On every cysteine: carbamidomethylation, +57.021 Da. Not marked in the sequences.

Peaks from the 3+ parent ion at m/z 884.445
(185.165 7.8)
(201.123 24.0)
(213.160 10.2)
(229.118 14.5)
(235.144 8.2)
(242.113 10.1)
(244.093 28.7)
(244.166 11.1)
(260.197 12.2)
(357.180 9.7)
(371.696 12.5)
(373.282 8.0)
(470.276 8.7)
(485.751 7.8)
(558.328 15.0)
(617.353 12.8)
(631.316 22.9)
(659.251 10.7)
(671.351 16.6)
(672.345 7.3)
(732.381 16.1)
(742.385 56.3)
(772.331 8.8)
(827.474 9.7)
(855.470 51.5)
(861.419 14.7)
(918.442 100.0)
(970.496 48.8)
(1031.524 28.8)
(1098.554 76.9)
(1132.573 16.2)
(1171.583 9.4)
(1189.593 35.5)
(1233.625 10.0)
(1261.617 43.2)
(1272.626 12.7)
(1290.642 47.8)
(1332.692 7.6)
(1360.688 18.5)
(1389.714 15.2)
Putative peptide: RAEISNAIDQYVTGTIGEDEDLIK as its M+1 isotope
Assignment confidence: 90%
Other possibilities: n/a
Modifications: none
Elemental formula: C113H184N30O43
Calculated mass: 2649.3134 Da
Explained intensity: 90%
Cleavages seen: 17 of 23
From protein: Bifunctional purine biosynthesis protein ATIC (ATIC, P31939)
Protein positions: 484-507
Taxon: Homo sapiens
Order not shown by the fragments: R1-I4, S5-N6, E20-D21, I23-K24
Matched peaks: 201.123 = internal IS, 229.118 = internal ID, 244.093 = internal DQ, 260.197 = y2+, 357.180 = internal IDQ, 371.696 = b7++, 373.282 = y3+, 470.276 = b4+, 485.751 = b9++, 617.353 = y5+, 631.316 = b11++, 671.351 = b6+, 732.381 = y6+, 742.385 = b7+, 827.474 = a8+, 855.470 = b8+, 861.419 = y7+, 918.442 = y8+, 970.496 = b9+, 1031.524 = y9+, 1098.554 = b10+, 1132.573 = y10+, 1171.583 = y11-H2O+, 1189.593 = y11+, 1233.625 = a11+, 1261.617 = b11+, 1272.626 = y12-H2O+, 1290.642 = y12+, 1332.692 = a12+, 1360.688 = b12+, 1389.714 = y13+

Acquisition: The sample under study is from Homo sapiens. The sample: material: cell line; strain: JHOS2. Enzyme: trypsin. Note that fragmentation was by HCD.